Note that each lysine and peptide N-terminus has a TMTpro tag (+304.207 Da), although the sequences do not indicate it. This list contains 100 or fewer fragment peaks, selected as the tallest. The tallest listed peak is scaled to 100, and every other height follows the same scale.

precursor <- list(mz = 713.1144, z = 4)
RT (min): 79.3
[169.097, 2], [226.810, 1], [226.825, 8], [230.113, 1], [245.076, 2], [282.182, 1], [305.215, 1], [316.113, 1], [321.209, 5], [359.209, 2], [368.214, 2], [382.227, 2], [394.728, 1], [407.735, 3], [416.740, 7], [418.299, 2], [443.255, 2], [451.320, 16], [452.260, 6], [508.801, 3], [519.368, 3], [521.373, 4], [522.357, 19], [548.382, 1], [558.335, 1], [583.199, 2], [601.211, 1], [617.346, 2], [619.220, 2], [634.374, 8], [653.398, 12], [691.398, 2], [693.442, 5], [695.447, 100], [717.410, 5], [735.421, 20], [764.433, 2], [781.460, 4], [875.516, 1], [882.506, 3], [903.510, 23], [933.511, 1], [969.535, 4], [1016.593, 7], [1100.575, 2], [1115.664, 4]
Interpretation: LTDTPAIVSTDADEM(ox)STQMAK
Probability: 99%
Close rivals: n/a
Elemental formula: C107[13C]14H203N25[15N]4O44S2
Error: -1.6 ppm
Share of listed intensity explained: 45%
Cleavages seen: 12 of 20
Assigned peaks:
ion	m/z
y1+	451.320
y2+	522.357
y3+	653.398
y4+	781.460
y5+	882.506
y6+	969.535
b1+	418.299
b3+	634.374
b4+	735.421
b6+	903.510
b7+	1016.593
b8+	1115.664
y4-NH3+	764.433
b4-H2O+	717.410
a6+	875.516
internal PA	169.097
internal TQ	230.113
internal DE	245.076
internal PAI	282.182
internal ADE	316.113
cleaved tag	305.215

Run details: Proteolytic enzyme: trypsin. Instrument: Orbitrap Fusion Lumos.